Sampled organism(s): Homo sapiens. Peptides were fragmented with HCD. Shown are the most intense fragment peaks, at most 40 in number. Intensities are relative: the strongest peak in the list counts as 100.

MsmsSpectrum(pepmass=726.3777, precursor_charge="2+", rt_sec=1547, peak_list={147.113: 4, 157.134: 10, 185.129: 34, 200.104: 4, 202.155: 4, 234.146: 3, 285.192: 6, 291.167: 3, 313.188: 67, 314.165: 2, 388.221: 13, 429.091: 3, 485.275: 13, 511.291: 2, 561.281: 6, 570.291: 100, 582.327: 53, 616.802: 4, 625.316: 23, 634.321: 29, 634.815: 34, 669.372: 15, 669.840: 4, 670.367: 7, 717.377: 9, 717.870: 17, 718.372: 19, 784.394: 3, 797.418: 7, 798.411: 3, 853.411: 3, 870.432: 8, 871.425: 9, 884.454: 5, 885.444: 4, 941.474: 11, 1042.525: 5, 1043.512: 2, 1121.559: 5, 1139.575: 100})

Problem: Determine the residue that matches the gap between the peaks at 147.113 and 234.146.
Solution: The difference is 87.033, which corresponds to serine (S), residue mass 87.032.

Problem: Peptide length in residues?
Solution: The peptide is 15 residues long.

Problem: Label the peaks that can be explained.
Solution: y12++ = 570.291; y12 = 1139.575; b3 = 313.188; y6 = 582.327; b2 = 185.129; y13++ = 634.321; y13-H2O++ = 625.316; prec-NH3++ iso1 = 718.372; prec-NH3++ = 717.870; y4 = 388.221; y5 = 485.275; y10 = 941.474; a2 = 157.134; prec-H2O++ = 717.377; b9 = 870.432; y8 = 797.418; y12-H2O++ = 561.281; a3 = 285.192; y9 = 884.454; y11 = 1042.525; y12-H2O = 1121.559; y14++ = 669.840; y1 = 147.113; AQ internal = 200.104; y2 = 234.146; y3 = 291.167; b9-NH3 = 853.411; b5 = 511.291

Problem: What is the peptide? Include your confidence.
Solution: LAQPTGSQSPPPGSK (good, 90%)

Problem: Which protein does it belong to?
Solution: FAST kinase domain-containing protein 4 (TBRG4, Q969Z0), residues 545 to 559.

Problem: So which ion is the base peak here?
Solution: Identity of m/z 570.291: y12++ - the last 12 residues (PTGSQSPPPGSK), charge 2+.